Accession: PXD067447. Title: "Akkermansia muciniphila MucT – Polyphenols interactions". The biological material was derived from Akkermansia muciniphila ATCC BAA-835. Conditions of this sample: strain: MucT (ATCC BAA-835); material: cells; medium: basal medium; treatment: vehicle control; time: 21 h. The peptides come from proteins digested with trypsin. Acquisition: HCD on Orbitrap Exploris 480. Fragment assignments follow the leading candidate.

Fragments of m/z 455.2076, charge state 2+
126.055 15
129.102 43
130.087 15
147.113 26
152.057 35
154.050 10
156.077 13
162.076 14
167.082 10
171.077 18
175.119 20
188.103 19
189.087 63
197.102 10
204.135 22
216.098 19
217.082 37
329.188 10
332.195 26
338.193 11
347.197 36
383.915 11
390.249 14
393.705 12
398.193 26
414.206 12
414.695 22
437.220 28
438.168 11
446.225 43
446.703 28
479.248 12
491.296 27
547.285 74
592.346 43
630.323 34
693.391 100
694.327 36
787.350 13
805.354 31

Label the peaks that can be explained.
y6 (547.285); y1-H2O (129.102); y7 (694.327); y7-CH4SO (630.323); p-NH3^2 (446.703); y4 (332.195); y1 (147.113); y8^2 (398.193); y2 (204.135); b2 (216.098); a2 (188.103); y1-NH3 (130.087)

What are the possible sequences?
NTM(ox)SQGAGK
Confidence in the match: 99%

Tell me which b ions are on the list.
b2.

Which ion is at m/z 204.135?
m/z 204.135 corresponds to y2, i.e. the last 2 residues (GK), charge 1+.

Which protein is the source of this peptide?
Tetratricopeptide TPR_2 repeat protein (Amuc_0544, B2UP12), residues 996 to 1004.